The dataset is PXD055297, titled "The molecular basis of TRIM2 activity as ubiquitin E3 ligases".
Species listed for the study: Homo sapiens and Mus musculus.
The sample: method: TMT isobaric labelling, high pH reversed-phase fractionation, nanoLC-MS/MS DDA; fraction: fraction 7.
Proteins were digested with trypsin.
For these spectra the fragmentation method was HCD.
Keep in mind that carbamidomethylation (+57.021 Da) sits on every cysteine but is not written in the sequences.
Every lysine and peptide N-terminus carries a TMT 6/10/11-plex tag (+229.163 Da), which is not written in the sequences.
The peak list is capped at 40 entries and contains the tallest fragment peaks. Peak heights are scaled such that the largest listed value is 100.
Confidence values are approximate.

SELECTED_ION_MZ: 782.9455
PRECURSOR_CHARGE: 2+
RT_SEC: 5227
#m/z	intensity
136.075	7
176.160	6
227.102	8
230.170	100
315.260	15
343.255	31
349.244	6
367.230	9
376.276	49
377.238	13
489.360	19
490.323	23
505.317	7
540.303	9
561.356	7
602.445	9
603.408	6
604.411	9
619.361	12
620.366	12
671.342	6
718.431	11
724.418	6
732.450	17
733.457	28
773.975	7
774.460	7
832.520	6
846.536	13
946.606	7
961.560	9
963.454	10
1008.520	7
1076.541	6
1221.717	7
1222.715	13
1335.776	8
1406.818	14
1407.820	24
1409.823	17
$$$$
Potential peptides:
1. FYMYELLK (prob. 80%)
2. FYMYEILK (prob. 15%)
The I/L forms fit the peaks equally well.
Neutral mass: 1563.876 Da
Annotated peaks (first sequence): 376.276 y1 +K, 489.360 y2 +L, 602.445 y3 +L, 377.238 b1 +F, 540.303 b2 +Y, 671.342 b3 +M, 963.454 b5 +YE, 1076.541 b6 +L, 349.244 a1, 136.075 Imm-Y, 230.170 tag ion